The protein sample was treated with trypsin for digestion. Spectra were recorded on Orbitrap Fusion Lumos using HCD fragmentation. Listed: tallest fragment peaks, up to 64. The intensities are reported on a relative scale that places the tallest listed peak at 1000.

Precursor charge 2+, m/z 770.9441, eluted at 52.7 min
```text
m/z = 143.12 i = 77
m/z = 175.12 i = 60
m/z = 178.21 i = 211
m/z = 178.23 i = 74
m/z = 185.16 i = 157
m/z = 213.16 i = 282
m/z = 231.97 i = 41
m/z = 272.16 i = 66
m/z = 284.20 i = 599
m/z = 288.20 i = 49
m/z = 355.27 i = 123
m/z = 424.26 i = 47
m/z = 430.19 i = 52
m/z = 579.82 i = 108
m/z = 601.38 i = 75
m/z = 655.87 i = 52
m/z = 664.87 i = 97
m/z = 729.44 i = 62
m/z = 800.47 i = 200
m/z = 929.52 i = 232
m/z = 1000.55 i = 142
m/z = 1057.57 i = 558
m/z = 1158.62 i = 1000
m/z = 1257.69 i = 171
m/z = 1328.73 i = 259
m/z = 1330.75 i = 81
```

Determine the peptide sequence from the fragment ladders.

Converting the precursor at m/z 770.9441 (2+) to neutral mass gives 1539.874 Da.

y ladder, starting at 19.018 for water plus a proton, read from the C-terminus:
y1 175.12: +156.10 = R
y2 288.20: +113.08 = L/I
y? 601.38: +313.18 = an unassigned stretch
y? 729.44: +128.06 = Q
y? 800.47: +71.03 = A
y? 929.52: +129.05 = E
y? 1000.55: +71.03 = A
y? 1057.57: +57.02 = G
y? 1158.62: +101.05 = T
y? 1257.69: +99.07 = V
y? 1328.73: +71.04 = A
Remainder from the last y ion to MH+: 212.15 = a gap consistent with L/I + V

b series, read from the N-terminus, beginning at a proton (1.007):
b2 213.16: +212.15 = a gap consistent with L/I + V
b3 284.20: +71.04 = A

Sequence with mass gaps: [gap 212.15]AVTGAEAQ[gap 313.18]LR. Each L may be isoleucine.

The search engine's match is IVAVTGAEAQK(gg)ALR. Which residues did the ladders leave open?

- IV: calculated 212.152, observed 212.15
- K(gg)A: calculated 313.175, observed 313.18
Whole peptide: calculated 1539.873 Da, measured 1539.874.

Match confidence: near certain
Peak annotations: 175.12 [y(1)] | 185.16 [a(2)] | 213.16 [b(2)] | 272.16 [internal AVT] | 284.20 [b(3)] | 288.20 [y(2)] | 579.82 [y(10)(2+)] | 601.38 [y(4)] | 655.87 [y(12)-18(2+)] | 664.87 [y(12)(2+)] | 729.44 [y(5)] | 800.47 [y(6)] | 929.52 [y(7)] | 1000.55 [y(8)] | 1057.57 [y(9)] | 1158.62 [y(10)] | 1257.69 [y(11)] | 1328.73 [y(12)]